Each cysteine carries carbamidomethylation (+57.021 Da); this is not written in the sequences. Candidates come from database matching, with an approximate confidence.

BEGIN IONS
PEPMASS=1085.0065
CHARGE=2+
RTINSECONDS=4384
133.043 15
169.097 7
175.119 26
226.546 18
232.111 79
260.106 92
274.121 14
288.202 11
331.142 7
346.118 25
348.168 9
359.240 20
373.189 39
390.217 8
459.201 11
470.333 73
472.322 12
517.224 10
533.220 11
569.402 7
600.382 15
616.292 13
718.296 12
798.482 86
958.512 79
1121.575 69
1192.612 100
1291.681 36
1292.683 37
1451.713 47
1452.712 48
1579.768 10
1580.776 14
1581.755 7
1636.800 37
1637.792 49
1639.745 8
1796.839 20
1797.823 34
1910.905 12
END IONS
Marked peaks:
| m/z | ion |
|---|---|
| 175.119 | y1 +R |
| 288.202 | y2 +I |
| 359.240 | y3 +A |
| 472.322 | y4 +L |
| 600.382 | y6 +GA |
| 798.482 | y8 +PT |
| 958.512 | y9 +C |
| 1121.575 | y10 +Y |
| 1192.612 | y11 +A |
| 1291.681 | y12 +V |
| 1451.713 | y13 +C |
| 1579.768 | y14 +Q |
| 1636.800 | y15 +G |
| 260.106 | b2 +CV |
| 373.189 | b3 +L |
| 533.220 | b4 +C |
| 718.296 | b6 +GQ |
| 133.043 | a1 |
| 232.111 | a2 |
| 274.121 | internal LC |
| 331.142 | internal LCG |
| 346.118 | internal CGQ |
| 459.201 | internal LCGQ |
| 1292.683 | y12 13C |
| 1452.712 | y13 13C |
| 1580.776 | y14 13C |
| 1637.792 | y15 13C |
Likeliest peptide: CVLCGQCVAYCPTGALAIR, near certain
Mods: only the fixed ones
Chemical formula: C90H149N27O27S4
Theoretical neutral mass: 2167.9999 Da
Explained intensity: 82%
Backbone bonds with an ion: 15 of 18
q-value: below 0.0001
From protein: Hydrogenase, Fe-only (Ferpe_0862, H9UBT3)

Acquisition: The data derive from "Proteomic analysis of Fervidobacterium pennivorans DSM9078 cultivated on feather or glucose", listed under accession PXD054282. The material is from Fervidobacterium pennivorans DSM 9078. Conditions of this sample: strain: DSM 9078; genome: CP003260. enzyme=trypsin. Data were collected on Orbitrap Exploris 480.